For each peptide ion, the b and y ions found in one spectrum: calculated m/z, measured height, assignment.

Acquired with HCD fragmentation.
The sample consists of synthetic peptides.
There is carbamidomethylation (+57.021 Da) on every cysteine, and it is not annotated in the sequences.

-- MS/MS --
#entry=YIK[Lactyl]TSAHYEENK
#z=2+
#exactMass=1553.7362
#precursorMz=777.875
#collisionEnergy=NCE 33
#Mass;norm. int.;assignment
147.113;14;y1
261.156;35;y2
277.155;21;b2
390.198;11;y3
477.271;39;b3
519.241;19;y4
639.802;53;y10++
682.304;33;y5
696.344;15;y11++
819.363;41;y6
873.446;9;b7
890.400;26;y7
977.432;63;y8
1036.510;7;b8
1078.480;100;y9
1165.552;11;b9
1278.596;95;y10
1294.595;11;b10
1391.680;4;y11
1408.638;5;b11

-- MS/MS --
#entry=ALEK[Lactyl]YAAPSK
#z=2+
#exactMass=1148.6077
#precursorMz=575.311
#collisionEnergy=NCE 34
#Mass;norm. int.;assignment
147.113;40;y1
185.128;45;b2
234.145;14;y2
314.171;6;b3
331.198;100;y3
402.235;38;y4
473.272;29;y5
514.287;7;b4
636.335;54;y6
677.350;5;b5
819.425;9;b7
836.451;34;y7
965.494;36;y8

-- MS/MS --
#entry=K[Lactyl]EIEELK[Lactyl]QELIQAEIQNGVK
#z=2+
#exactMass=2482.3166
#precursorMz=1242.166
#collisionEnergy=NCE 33
#Mass;norm. int.;assignment
147.113;10;y1
303.203;15;y3
330.166;100;b2
417.246;35;y4
443.250;73;b3
545.304;41;y5
572.293;42;b4
658.388;41;y6
701.335;35;b5
787.431;29;y7
813.435;6;b12++
814.419;20;b6
858.468;47;y8
986.527;47;y9
1014.535;13;b7
1099.611;39;y10
1142.594;11;b8
1212.695;32;y11
1271.637;7;b9
1341.737;28;y12
1384.721;6;b10
1469.796;26;y13
1669.912;21;y14
1782.996;10;y15
1912.039;5;y16

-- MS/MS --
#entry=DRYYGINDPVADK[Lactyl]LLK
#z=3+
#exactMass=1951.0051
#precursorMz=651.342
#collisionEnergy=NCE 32
#Mass;norm. int.;assignment
147.113;100;y1
260.197;24;y2
373.281;4;y3
435.199;11;b3
441.709;5;b7++
478.295;29;y8++
499.222;17;b8++
547.749;1;b9++
573.397;18;y4
597.283;3;b10++
598.262;11;b4
655.283;28;b5
688.424;19;y5
690.315;2;b12++
759.461;61;y6
768.367;41;b6
790.373;3;b13++
846.915;5;b14++
858.529;14;y7
882.410;10;b7
903.457;12;b15++
918.996;2;y15++
955.582;45;y8
997.437;51;b8
1070.609;8;y9
1094.490;1;b9
1184.652;1;y10